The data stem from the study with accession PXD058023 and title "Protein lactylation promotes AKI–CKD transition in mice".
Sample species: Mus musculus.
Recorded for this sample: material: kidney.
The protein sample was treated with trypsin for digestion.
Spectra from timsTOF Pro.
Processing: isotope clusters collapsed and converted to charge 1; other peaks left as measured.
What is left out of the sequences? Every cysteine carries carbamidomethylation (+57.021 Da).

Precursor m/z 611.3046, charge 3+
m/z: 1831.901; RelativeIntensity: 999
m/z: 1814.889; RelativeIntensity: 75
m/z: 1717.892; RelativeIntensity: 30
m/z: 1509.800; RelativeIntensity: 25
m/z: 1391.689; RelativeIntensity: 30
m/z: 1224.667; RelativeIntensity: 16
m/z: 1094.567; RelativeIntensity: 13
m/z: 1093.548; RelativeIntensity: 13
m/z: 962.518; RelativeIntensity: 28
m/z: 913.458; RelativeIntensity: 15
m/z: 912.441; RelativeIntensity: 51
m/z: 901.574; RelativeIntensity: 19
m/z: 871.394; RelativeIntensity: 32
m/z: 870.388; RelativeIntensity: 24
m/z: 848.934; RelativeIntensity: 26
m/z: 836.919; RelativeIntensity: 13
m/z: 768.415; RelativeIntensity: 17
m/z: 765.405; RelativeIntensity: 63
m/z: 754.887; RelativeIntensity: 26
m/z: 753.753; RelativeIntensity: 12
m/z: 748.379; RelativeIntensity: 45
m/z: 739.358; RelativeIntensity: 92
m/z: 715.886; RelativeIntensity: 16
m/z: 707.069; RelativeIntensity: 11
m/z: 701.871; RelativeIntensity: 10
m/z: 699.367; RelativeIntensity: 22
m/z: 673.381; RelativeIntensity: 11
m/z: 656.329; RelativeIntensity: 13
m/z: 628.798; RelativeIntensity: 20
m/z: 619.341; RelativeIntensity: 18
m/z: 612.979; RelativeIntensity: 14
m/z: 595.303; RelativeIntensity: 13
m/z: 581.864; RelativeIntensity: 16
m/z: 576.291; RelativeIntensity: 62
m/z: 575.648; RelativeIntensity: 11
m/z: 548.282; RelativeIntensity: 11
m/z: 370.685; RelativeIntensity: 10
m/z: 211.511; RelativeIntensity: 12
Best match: HWVPVEK(+86.04)MYYTHR - fairly confident
Modified residues: hydroxyisobutyrylation on K7 | Theoretical neutral mass: 1830.8876 Da | Share of listed intensity explained: 70% | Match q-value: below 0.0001 | Source protein: Dysferlin (Dysf, Q9ESD7) | Neutral mass: 1830.892 Da | Order not shown by the fragments: H1-W2, V3-V5, Y10-R13
Fragment ions:
* 576.291 = y4
* 619.341 = b5
* 628.798 = b9^2
* 739.358 = y5
* 748.379 = b6
* 754.887 = y11^2
* 870.388 = y6
* 962.518 = b7
* 1093.548 = b8
* 1391.689 = y10-H2O
* 1831.901 = precursor